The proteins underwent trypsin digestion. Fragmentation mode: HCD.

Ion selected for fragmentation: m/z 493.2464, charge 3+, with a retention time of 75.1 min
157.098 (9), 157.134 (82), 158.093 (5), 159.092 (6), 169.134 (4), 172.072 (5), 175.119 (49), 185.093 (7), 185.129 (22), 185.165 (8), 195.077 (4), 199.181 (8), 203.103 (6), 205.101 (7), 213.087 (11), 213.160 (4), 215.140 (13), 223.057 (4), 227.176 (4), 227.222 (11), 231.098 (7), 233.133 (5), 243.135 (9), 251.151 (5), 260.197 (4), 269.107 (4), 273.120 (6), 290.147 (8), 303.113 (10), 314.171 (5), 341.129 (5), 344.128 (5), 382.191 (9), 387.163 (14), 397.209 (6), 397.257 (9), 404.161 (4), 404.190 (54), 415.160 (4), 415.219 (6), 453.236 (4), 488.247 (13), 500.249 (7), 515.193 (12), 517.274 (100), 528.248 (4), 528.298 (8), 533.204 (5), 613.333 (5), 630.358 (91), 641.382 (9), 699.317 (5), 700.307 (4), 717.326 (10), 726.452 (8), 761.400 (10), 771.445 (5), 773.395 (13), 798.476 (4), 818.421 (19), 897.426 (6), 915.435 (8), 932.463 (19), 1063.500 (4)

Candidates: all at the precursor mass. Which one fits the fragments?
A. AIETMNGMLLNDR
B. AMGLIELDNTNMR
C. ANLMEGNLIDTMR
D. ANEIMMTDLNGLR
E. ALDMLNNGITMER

(A)

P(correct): 90%
Labelled peaks:
mz,ion
157.134,a2
158.093,y1-NH3
172.072,int NG
175.119,y1
185.129,b2
199.181,int LL-CO
203.103,int ET-CO
213.087,int ET-H2O
215.140,int IE-CO
227.176,int LL
231.098,int ET
243.135,int IE
273.120,y2-NH3
290.147,y2
303.113,int MNG
314.171,b3
387.163,y3-NH3
397.209,b4-H2O
404.161,int TMNG
404.190,y3
415.219,b4
500.249,y4-NH3
517.274,y4
528.248,b5-H2O
613.333,y5-NH3
630.358,y5
699.317,b7-H2O
717.326,b7
761.400,y6
818.421,y7
915.435,y8-NH3
932.463,y8
1063.500,y9